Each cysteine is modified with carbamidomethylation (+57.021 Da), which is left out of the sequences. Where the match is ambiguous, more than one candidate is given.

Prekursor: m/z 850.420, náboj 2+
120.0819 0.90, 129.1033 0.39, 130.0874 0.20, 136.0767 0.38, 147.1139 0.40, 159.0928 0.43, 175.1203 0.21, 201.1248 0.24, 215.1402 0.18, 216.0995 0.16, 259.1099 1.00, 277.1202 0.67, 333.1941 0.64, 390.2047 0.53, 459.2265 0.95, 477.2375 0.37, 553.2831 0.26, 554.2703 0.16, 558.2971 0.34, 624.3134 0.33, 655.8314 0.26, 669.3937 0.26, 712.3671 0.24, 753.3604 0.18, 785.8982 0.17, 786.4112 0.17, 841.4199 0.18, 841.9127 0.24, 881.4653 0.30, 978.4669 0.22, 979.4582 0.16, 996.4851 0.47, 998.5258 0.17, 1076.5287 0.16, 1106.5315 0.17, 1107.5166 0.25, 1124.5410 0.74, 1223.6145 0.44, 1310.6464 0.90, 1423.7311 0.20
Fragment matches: 259.1099 b2-H2O | 459.2265 b4-H2O | 1310.6464 y11 | 120.0819 immonium F | 1124.5410 y9 | 277.1202 b2 | 333.1941 y2 | 390.2047 b3 | 996.4851 y8 | 1223.6145 y10 | 159.0928 immonium W | 147.1139 y1 | 129.1033 y1-H2O | 136.0767 immonium Y | 477.2375 b4 | 558.2971 b5-H2O | 624.3134 y5 | 881.4653 y7 | 655.8314 y11²⁺ | 553.2831 y4 | 1107.5166 y9-NH3 | 201.1248 LS internal | 712.3671 y12²⁺ | 841.9127 precursor-NH3²⁺ | 978.4669 y8-H2O | 130.0874 y1-NH3 | 1423.7311 y12 | 753.3604 y6 | 841.4199 precursor-H2O²⁺ | 1106.5315 y9-H2O | 785.8982 y13²⁺ | 979.4582 y8-NH3 | 1076.5287 b9
Likeliest peptide: (ac)-SFLSVQDKEAGYWK
Reliability: very high, 99%
Lower-ranked matches: none found
Formula: C79H114N18O24; Monoisotopic mass: 1698.8253 Da; Share of listed intensity explained: 91%; Protein: F-box only protein 15 (FBXO15, Q8NCQ5)

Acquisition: In terms of species, the sample is from Homo sapiens. The peptide ions were fragmented by HCD.